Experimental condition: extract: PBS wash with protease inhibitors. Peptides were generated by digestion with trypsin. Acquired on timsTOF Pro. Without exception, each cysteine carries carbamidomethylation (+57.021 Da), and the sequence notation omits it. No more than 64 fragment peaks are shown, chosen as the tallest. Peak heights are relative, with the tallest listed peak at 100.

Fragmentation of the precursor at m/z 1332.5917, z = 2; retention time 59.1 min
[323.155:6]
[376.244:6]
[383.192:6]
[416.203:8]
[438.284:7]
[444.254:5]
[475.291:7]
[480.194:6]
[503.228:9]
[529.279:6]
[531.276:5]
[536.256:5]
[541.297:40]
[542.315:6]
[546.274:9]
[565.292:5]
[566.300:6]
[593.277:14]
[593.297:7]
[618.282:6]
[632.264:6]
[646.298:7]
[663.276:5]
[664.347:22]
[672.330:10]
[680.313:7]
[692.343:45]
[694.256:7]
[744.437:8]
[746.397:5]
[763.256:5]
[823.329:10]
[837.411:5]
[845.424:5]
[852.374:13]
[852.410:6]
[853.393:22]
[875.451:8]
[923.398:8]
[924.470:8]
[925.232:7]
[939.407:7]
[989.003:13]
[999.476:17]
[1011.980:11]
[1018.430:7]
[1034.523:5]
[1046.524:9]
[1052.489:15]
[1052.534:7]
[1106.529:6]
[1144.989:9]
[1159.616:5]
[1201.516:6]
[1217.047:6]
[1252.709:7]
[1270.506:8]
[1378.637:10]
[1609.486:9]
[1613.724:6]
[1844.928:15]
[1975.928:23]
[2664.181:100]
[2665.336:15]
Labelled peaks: 541.297 -> y5 | 1144.989 -> y19^2+ | 536.256 -> b4 | 593.277 -> b5 +G | 692.343 -> b6 +V | 852.374 -> b7 +C | 939.407 -> b8 +S | 1052.489 -> b9 +L | 664.347 -> a6 | 2664.181 -> p | 480.194 -> int(YCGV)
Interpretation: VLYCGVCSLPAE[Methyl]YCE[Methyl]YMPEPAK
Confidence in the match: very weak, 35%
Other candidates: none of these [moderate, 65%]